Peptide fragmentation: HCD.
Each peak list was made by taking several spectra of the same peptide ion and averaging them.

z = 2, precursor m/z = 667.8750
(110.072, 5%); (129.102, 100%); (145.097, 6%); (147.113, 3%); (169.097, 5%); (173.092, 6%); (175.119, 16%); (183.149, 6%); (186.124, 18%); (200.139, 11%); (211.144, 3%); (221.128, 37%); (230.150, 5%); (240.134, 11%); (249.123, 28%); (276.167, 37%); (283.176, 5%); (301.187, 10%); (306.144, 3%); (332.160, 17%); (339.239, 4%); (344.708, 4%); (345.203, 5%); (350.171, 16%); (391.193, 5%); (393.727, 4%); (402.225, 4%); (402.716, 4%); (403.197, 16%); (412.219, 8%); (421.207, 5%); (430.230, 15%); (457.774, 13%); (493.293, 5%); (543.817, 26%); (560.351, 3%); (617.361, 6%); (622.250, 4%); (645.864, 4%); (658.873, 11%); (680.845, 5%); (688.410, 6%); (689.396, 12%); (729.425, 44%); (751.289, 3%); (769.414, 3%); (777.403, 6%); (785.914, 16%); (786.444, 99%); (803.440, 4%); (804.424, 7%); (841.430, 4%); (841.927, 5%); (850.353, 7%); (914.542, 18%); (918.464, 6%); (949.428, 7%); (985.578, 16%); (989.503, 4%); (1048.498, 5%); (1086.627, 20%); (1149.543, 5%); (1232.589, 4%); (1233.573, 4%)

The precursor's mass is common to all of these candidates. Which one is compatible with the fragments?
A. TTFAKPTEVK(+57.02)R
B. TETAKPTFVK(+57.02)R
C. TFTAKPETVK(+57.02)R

It is C, TFTAKPETVK(+57.02)R. Matching the b and y ions to the spectrum gives 12 for A, 3 for B and 15 for C.

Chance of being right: 95%
Competing matches: TFTAKPE(+57.02)TVKR (prob. 5%)
Annotation (top candidate):
* 145.10 = internal TA-CO
* 173.09 = internal TA
* 175.12 = y1
* 200.14 = internal AK
* 221.13 = a2
* 249.12 = b2
* 283.18 = internal TAK-H2O
* 301.19 = internal TAK
* 332.16 = b3-H2O
* 345.20 = y5++
* 350.17 = b3
* 393.73 = y6++
* 403.20 = b4-H2O
* 421.21 = b4
* 457.77 = y7++
* 493.29 = y8++
* 543.82 = y9++
* 560.35 = y4
* 658.87 = precursor-H2O++
* 689.40 = y5
* 769.41 = y6-NH3
* 786.44 = y6
* 914.54 = y7
* 985.58 = y8
* 1086.63 = y9